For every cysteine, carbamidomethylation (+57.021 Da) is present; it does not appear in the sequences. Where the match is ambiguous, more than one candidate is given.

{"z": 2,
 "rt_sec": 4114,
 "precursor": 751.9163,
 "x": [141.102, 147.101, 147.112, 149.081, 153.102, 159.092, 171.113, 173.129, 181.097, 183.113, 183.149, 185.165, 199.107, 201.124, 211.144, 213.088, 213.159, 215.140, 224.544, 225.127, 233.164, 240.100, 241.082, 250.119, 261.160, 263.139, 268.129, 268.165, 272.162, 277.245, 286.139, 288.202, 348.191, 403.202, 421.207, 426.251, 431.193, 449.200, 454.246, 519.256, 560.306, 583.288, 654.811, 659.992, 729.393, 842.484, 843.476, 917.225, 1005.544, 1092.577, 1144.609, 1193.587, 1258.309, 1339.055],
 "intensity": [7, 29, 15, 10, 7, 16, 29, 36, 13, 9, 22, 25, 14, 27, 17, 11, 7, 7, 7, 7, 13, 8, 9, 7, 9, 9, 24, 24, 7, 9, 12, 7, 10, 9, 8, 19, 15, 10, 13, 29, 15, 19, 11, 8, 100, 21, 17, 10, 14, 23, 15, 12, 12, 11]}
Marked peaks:
y6	729.393
y4	519.256
a2	185.165
int PLG	268.165
int PTS-H2O	268.129
y9	1092.577
y7	842.484
int PLGWE	583.288
imm(W)	159.092
y1	147.112
y8	1005.544
int PLGW	454.246
int PTS	286.139
int PTSY	449.200
b2	213.159
Peptide: IVPTSYLPLGWEK 99%
Monoisotopic mass: 1501.8181 Da
Precursor mass error: -0.0 ppm
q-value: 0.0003
From protein: Endoplasmic reticulum-Golgi intermediate compartment protein (MMYC01_202613, A0A175W9Z8)
Residues: 302-314
Protein's organism: Madurella mycetomatis
Precursor neutral mass: 1501.818 Da
Order not shown by the fragments: I1-V2, P3-T4, P8-L9, G10-E12

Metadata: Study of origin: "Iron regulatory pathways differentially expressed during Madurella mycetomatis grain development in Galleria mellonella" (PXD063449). Organism of origin: Madurella mycetomatis. For digestion, trypsin was used. For these measurements the instrument was Q Exactive and fragmentation was done by HCD.